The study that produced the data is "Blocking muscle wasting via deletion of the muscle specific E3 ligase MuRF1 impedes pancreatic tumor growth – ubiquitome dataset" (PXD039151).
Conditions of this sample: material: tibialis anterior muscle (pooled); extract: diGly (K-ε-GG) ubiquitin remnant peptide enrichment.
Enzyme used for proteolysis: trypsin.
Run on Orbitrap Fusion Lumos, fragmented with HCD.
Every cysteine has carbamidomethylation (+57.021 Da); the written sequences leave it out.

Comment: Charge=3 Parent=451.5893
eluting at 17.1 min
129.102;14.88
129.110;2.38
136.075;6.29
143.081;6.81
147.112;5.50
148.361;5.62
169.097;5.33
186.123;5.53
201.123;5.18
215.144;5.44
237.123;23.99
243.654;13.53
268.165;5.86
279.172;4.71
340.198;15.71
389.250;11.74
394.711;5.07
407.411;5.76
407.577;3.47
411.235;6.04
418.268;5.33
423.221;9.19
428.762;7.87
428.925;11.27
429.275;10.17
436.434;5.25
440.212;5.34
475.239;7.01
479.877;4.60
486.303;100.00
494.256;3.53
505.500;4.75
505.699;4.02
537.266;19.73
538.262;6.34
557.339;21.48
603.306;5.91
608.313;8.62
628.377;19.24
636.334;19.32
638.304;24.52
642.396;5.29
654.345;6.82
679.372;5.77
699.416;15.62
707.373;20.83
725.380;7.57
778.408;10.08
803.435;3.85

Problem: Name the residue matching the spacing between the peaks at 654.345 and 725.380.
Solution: Gap: 71.035 | Match: alanine (A) | Residue mass: 71.037

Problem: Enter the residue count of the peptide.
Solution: Its length is 12 residues.

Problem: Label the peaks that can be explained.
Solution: y1 +K = 147.112; y2 +K[+114.0429] = 389.250; y3 +P = 486.303; y3 2+ = 243.654; y4 +A = 557.339; y4 2+ = 279.172; y5 +A = 628.377; y6 +A = 699.416; b6 = 654.345; b7 +A = 725.380; y1-H2O = 129.102; b5-H2O = 537.266; b6-H2O = 636.334; b7-H2O = 707.373; b8-H2O = 778.408; internal-AA = 143.081; internal-PA = 169.097; internal-PAV = 268.165; internal-PK[+114.0429] = 340.198; internal-APK[+114.0429] = 411.235

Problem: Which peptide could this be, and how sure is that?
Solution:
1. EEKPAVAAAPK[+114.0429]K, firm

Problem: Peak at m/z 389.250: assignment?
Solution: At m/z 389.250: y2, corresponding to the last 2 residues (KK), charge 1+.